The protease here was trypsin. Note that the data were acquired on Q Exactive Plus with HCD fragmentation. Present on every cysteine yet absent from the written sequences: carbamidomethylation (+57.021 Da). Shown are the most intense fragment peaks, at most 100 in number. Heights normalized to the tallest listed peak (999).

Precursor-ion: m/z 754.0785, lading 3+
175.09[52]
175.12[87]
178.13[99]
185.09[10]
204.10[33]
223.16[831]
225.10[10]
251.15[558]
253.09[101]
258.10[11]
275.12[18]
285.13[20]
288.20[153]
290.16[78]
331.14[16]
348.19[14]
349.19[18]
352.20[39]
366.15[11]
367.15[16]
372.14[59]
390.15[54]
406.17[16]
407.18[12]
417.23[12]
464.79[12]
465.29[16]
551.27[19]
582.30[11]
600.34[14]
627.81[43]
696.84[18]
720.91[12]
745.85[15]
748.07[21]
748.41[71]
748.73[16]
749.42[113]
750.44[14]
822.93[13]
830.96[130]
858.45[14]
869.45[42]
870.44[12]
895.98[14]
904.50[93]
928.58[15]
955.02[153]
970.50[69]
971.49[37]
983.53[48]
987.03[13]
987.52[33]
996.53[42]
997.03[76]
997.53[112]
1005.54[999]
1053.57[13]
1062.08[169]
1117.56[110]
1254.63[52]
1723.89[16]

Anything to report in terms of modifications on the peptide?
Negative.

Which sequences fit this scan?
HITTFYGQLAAEKAGVREIR (99%)

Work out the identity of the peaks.
m/z 175.12: y1+
m/z 288.20: y2+
m/z 928.58: y8+
m/z 464.79: y8++
m/z 600.34: y11++
m/z 720.91: y13++
m/z 749.42: y14++
m/z 830.96: y15++
m/z 904.50: y16++
m/z 955.02: y17++
m/z 1005.54: y18++
m/z 1062.08: y19++
m/z 251.15: b2+
m/z 352.20: b3+
m/z 987.03: b18++
m/z 895.98: y16-NH3++
m/z 996.53: y18-H2O++
m/z 997.03: y18-NH3++
m/z 1053.57: y19-NH3++
m/z 582.30: b5-H2O+
m/z 223.16: a2+
m/z 748.07: precursor-H2O+++
m/z 748.41: precursor-NH3+++
m/z 997.53: y18-NH3++ M+1

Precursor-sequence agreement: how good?
+0.6 ppm, based on a calculated m/z of 754.0781.